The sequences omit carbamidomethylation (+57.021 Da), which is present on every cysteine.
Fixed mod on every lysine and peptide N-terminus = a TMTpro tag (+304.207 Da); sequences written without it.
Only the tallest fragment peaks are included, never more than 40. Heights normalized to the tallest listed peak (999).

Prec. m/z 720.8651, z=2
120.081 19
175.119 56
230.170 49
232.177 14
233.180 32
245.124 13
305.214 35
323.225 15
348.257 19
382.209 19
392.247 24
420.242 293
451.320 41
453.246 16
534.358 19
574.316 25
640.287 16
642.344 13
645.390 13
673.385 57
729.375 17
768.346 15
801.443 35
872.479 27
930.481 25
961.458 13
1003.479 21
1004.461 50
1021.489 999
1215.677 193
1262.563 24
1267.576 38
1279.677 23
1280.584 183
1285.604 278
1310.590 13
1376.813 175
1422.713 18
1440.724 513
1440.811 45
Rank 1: DPGVQACFSR (near certain)
Chemical formula: C55[13C]7H98N16[15N]2O19S
Precursor mass error: +0.3 ppm
Matched intensity: 64%
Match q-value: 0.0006
Protein: Guanine nucleotide-binding protein G(K) subunit alpha (GNAI3, A0A9F2NQV3)
Protein positions: 133-142
Measured neutral mass: 1439.716 Da
Order taken from the database: P2-G3, C7-S9
Explained peaks: {"175.119": "y1", "640.287": "y5", "768.346": "y6", "1021.489": "y9", "420.242": "b1", "574.316": "b3", "673.385": "b4", "801.443": "b5", "872.479": "b6", "245.124": "y2-NH3", "1003.479": "y9-H2O", "1004.461": "y9-NH3", "392.247": "a1", "645.390": "a4", "1440.724": "prec", "382.209": "PGVQ internal", "453.246": "PGVQA internal", "120.081": "imm. F", "305.214": "tag ion"}

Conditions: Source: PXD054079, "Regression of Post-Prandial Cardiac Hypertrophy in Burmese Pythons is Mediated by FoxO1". Sampled organism(s): Python bivittatus. Conditions of this sample: material: heart ventricle tissue; mixed: pooled feeding timepoints (TMT multiplex). enzyme=trypsin. Spectra were acquired on Q Exactive HF-X. Note that fragments of known charge are reported as if singly charged.